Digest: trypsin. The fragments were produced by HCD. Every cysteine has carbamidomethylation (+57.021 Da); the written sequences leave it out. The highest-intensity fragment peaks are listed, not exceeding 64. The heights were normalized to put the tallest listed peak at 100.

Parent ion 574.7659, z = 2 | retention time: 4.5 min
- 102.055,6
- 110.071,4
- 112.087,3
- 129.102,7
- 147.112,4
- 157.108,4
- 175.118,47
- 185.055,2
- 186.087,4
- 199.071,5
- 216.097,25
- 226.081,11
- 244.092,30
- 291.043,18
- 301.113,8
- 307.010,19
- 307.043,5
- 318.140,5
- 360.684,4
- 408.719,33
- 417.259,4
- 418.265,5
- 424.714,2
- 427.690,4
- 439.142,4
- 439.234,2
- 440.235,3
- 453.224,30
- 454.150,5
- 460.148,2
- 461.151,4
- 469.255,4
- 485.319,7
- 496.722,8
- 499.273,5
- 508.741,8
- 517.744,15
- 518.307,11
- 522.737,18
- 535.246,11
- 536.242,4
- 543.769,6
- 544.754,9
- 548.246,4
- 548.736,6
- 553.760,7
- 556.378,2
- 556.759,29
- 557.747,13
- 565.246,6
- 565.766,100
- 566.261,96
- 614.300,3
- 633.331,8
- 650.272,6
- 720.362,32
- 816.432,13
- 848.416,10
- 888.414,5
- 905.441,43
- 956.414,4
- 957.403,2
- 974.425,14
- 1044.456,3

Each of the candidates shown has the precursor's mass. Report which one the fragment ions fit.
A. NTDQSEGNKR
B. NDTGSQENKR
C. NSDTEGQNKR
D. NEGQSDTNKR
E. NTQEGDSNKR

(D)
Per candidate, the matched b and y ions number 5 for A, 4 for B, 4 for C, 13 for D and 5 for E.

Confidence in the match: high, 99%
Fragment assignments: 102.055 [imm E], 112.087 [imm R-NH3], 157.108 [y1-H2O], 175.118 [y1], 186.087 [internal-GQ], 216.097 [a2], 226.081 [b2-H2O], 244.092 [b2], 301.113 [b3], 360.684 [y6^2], 417.259 [y3], 424.714 [y7^2], 453.224 [y8^2], 508.741 [y9-H2O^2], 517.744 [y9^2], 518.307 [y4], 565.766 [p-H2O^2], 633.331 [y5], 720.362 [y6], 848.416 [y7], 888.414 [y8-NH3], 905.441 [y8]